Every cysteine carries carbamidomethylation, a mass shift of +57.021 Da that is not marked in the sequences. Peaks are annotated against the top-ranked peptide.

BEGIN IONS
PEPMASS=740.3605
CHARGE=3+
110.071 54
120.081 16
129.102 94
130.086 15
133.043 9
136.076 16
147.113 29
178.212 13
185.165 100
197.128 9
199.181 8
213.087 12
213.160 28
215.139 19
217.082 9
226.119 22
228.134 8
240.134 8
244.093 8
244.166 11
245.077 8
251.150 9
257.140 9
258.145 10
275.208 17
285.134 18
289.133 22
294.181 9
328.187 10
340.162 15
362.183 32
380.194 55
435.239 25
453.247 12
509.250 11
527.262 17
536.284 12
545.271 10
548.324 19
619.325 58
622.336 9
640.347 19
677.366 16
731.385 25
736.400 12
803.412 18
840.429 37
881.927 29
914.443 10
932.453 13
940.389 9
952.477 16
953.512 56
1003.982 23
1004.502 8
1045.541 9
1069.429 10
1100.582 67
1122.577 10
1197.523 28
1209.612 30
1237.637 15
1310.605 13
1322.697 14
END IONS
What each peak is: nothing assigned
Best match: unassigned

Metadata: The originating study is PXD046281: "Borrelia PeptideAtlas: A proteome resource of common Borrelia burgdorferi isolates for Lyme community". Source species: Borreliella burgdorferi. The sample: run type: fraction series; strain: B31-5A4; extract: total proteome, high pH reversed-phase fractionation; fraction: fraction 10.